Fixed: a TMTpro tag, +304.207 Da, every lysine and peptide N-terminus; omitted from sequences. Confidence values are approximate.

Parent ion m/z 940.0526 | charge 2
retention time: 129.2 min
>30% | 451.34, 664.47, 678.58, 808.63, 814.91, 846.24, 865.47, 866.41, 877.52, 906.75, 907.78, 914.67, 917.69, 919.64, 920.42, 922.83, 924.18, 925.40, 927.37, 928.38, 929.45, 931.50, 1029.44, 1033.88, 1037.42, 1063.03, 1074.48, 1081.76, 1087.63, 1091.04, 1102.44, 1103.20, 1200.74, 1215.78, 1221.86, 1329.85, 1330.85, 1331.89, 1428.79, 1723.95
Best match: FLNEFFLNVK (0.99)
Modified residues: only the fixed ones | Molecular formula: C79[13C]14H141N15[15N]4O21 | Monoisotopic mass: 1878.0901 Da | Mass error: +0.3 ppm | Backbone bonds with an ion: 6 of 9 | Protein match: Cysteine--tRNA ligase, cytoplasmic (CARS1, P49589) | Residues: 458-467 | Species: Homo sapiens | Measured neutral mass: 1878.091 Da
Matched peaks: y1 at 451.34, y3 at 664.47, b4 at 808.63, precursor-H2O++ at 931.50, b6 at 1102.44, y7 at 1200.74, b7 at 1215.78, b8 at 1329.85, b8 isotope at 1330.85, b9 at 1428.79

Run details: Derived from Homo sapiens. Sample conditions: strain: HEK293T; material: cultured cells; extract: AHA-labelled newly synthesized proteins, streptavidin enrichment. Proteins were digested with trypsin. Fragmentation was carried out by CID, with Orbitrap Fusion Lumos as the instrument. Fragment masses are of low resolution, good to about 0.5 m/z.